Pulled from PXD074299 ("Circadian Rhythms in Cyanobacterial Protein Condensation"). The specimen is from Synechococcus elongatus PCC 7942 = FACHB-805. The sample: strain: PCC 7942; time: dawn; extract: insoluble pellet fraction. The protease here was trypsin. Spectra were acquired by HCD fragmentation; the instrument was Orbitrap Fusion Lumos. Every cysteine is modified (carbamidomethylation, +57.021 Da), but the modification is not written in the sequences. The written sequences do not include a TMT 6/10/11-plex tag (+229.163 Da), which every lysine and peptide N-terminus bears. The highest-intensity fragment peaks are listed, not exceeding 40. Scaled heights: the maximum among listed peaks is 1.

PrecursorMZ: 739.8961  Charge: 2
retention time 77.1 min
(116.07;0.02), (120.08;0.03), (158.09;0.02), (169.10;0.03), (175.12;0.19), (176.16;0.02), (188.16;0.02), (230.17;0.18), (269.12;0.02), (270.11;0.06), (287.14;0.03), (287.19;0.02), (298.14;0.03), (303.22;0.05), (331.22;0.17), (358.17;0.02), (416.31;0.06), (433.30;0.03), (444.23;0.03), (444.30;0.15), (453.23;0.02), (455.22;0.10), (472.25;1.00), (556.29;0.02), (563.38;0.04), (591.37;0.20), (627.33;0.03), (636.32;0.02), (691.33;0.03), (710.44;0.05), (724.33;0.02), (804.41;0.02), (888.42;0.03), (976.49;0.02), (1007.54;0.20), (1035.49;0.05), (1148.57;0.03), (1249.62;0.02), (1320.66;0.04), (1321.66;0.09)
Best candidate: TIFFPGDPAER
Est. probability: 99%
Chemical formula: C66[13C]4H104N15[15N]O19 | Matched intensity: 84% | Protein's organism: Synechococcus elongatus | Neutral mass: 1477.778 Da | Residues the ladder does not order: F4-D7, P8-E10
Fragment assignments: imm(F) 120.08 | y1-NH3 158.09 | int(PA) 169.10 | y1 175.12 | whole tag 230.17 | int(PGD) 270.11 | y2-NH3 287.14 | int(PAE) 298.14 | a1 303.22 | b1 331.22 | y3-NH3 358.17 | a2 416.31 | b2 444.30 | y4-NH3 455.22 | y4 472.25 | a3 563.38 | b3 591.37 | y7-NH3 724.33 | y8 888.42 | b7 1007.54 | y9 1035.49 | y10 1148.57